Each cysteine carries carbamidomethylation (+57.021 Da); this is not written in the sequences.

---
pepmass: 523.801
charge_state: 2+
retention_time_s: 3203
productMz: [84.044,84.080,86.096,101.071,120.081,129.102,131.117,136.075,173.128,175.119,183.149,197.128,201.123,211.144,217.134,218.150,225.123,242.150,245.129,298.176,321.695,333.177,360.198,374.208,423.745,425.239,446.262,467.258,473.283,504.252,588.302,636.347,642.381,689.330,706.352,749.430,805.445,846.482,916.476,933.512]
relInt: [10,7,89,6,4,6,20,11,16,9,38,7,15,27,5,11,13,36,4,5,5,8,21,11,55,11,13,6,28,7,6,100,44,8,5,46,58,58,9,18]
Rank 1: IQYPVLDAK (highly likely, 90%)
PTMs: none
Formula: C49H79N11O14
Calculated mass: 1045.5808 Da
Matched intensity: 44%
Protein: Myosin light chain 2, putative (TGME49_297470, S8FBF7)
Position in protein: 202-210
Protein's organism: Toxoplasma gondii
Neutral mass: 1045.587 Da
Peak annotations:
84.044  imm(Q-NH3)
84.080  imm(K-NH3)
86.096  imm(L/I)
101.071  imm(Q)
129.102  y1-H2O
136.075  imm(Y)
201.123  y2-NH3
218.150  y2
225.123  b2-NH3
242.150  b2
321.695  y6^2
333.177  y3
425.239  internal PVLD
446.262  y4
467.258  y8^2
642.381  y6
805.445  y7
916.476  y8-NH3
933.512  y8
Apparently also in the isolation window: ISPLYLGQR, charge 2, m/z 523.80; its peaks: y1 175.119, b3 298.176, y3 360.198, y4 473.283, y5 636.347, y6 749.430, y7 846.482

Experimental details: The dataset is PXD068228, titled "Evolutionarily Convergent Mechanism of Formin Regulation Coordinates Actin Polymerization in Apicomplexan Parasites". The sample derives from Toxoplasma gondii ME49. The sample: strain: ME49; extract: in-gel tryptic digest. The peptides come from proteins digested with trypsin. Acquisition was done on Orbitrap Eclipse.